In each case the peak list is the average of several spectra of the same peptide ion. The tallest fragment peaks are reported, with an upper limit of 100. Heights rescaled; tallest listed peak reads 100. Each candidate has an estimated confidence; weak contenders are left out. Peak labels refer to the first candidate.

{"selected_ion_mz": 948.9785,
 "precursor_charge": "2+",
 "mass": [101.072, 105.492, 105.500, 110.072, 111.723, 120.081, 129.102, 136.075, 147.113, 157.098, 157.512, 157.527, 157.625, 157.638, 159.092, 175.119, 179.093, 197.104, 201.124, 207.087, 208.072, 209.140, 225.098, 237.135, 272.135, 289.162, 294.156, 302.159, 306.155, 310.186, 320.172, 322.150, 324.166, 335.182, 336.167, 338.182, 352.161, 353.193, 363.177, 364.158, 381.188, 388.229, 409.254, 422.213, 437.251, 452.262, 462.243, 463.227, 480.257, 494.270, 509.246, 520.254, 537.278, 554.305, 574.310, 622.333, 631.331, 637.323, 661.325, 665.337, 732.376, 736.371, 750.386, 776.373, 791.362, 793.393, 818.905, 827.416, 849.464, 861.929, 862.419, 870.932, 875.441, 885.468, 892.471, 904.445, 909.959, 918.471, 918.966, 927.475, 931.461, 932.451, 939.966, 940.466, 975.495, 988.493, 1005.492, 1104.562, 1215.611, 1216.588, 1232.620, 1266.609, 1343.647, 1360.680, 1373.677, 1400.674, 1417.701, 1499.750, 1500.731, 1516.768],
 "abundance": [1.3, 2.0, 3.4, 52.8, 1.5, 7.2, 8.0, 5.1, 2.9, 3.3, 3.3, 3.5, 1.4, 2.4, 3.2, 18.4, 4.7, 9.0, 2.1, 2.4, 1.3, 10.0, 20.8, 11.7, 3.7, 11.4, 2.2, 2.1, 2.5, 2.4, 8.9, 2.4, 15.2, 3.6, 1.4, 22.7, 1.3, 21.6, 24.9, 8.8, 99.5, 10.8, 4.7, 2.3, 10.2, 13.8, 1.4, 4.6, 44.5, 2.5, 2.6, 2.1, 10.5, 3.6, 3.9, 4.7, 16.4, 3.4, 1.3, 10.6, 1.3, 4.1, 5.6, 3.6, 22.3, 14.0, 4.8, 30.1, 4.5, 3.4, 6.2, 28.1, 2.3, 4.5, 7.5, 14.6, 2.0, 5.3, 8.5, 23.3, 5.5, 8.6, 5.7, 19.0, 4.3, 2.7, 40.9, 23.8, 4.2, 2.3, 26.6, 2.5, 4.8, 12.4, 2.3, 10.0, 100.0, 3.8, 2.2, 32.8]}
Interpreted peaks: 175.119 -> y1 +R, 289.162 -> y2 +N, 388.229 -> y3 +V, 574.310 -> y4 +W, 631.331 -> y5 +G, 791.362 -> y6 +C(+57.02), 904.445 -> y7 +L, 1005.492 -> y8 +T, 1104.562 -> y9 +V, 1232.620 -> y10 +Q, 1360.680 -> y11 +Q, 1417.701 -> y12 +G, 1516.768 -> y13 +V, 827.416 -> y14++ +H, 381.188 -> b3 +LS(+43.01)H, 480.257 -> b4 +V, 537.278 -> b5 +G, 665.337 -> b6 +Q, 793.393 -> b7 +Q, 892.471 -> b8 +V, 861.929 -> b15++, 272.135 -> y2-NH3, 1343.647 -> y11-NH3, 1400.674 -> y12-NH3, 1499.750 -> y13-NH3, 818.905 -> y14-NH3++, 363.177 -> b3-H2O, 462.243 -> b4-H2O, 776.373 -> b7-NH3, 875.441 -> b8-NH3, 975.495 -> b9-H2O, 353.193 -> a3, 452.262 -> a4, 939.966 -> p-H2O++, 940.466 -> p-NH3++, 129.102 -> internal-VG-CO, 157.098 -> internal-VG, 201.124 -> internal-VT, 209.140 -> internal-HV-CO, 237.135 -> internal-HV, 294.156 -> internal-HVG, 422.213 -> internal-HVGQ, 101.072 -> imm Q, 110.072 -> imm H, 159.092 -> imm W, 862.419 -> b15++ isotope, 1500.731 -> y13-NH3 isotope
Best match: LS(+43.01)HVGQQVTLC(+57.02)GWVNR (firm, 99%)
Backbone bonds with an ion: 14 of 15
Source protein: Aspartate--tRNA ligase (aspS, P21889)

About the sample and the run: Sample: Escherichia coli. Spectra were acquired by HCD fragmentation.